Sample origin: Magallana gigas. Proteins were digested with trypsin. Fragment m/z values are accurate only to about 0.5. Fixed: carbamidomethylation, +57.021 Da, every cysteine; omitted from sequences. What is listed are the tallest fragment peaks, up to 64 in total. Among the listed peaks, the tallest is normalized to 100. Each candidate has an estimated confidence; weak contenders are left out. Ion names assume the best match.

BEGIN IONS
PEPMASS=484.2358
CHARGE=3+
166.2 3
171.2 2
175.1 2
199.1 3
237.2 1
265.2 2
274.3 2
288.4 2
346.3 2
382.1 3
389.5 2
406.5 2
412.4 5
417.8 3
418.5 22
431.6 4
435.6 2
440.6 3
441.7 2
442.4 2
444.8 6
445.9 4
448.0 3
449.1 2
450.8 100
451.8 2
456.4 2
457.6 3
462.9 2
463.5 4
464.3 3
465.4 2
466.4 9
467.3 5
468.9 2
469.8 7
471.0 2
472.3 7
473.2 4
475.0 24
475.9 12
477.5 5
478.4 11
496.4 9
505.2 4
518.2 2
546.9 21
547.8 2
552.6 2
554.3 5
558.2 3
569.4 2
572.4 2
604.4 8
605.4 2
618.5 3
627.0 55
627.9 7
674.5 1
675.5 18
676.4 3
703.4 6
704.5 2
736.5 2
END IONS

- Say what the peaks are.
  y1 at 175.1 | y9++ at 546.9 | y10++ at 627.0 | y10+++ at 418.5 | y11++ at 675.5 | y11+++ at 450.8 | b2 at 199.1 | y8++ or b9++ at 496.4 | prec-H2O+++ at 478.4

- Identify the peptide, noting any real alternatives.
  * TPCTTLTESERR (prob. 0.99)

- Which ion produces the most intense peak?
  m/z 450.8 is labelled y11+++, which refers to the last 11 residues (PCTTLTESERR), charge 3+.